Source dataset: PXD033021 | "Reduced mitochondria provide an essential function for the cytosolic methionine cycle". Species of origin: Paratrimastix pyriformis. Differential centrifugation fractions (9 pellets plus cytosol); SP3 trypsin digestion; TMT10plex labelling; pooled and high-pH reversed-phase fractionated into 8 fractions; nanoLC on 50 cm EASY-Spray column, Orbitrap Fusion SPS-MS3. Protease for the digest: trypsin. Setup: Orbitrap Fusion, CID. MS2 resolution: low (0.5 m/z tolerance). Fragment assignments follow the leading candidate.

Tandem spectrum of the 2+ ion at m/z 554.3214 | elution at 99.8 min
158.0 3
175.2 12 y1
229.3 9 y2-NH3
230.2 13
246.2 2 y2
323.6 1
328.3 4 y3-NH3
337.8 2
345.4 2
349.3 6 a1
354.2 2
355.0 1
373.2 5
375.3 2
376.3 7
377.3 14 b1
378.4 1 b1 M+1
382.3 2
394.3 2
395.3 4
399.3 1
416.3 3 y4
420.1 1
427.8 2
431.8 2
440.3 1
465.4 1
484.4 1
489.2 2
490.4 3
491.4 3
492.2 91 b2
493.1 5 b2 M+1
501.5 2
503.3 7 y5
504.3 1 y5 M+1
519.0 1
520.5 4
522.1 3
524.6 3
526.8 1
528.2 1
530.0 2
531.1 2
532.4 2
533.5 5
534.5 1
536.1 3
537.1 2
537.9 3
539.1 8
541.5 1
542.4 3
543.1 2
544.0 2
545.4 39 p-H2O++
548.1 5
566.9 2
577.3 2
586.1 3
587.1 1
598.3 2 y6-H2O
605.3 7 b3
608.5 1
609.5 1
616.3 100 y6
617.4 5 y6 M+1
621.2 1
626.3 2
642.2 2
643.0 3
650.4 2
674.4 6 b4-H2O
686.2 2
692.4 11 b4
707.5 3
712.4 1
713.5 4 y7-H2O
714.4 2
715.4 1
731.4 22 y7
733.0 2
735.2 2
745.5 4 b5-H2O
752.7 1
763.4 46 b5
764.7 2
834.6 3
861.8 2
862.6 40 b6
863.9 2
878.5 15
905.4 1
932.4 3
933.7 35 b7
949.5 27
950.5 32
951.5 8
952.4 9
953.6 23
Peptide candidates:
  (tmt)-FDLSAVAR (confidence 99%)
PTMs: a TMT 6/10/11-plex tag on the N-terminus
Formula: C47[13C]4H83N12[15N]O14
Calculated monoisotopic mass: 1106.6287 Da
Error: -0.4 ppm
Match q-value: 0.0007
Protein: N-acetylglucosamine-1-phosphotransferase subunits alpha/beta (PAPYR_7031, A0ABQ8UGE0)
Residues: 502-509
Protein's organism: Paratrimastix pyriformis
Neutral mass: 1106.628 Da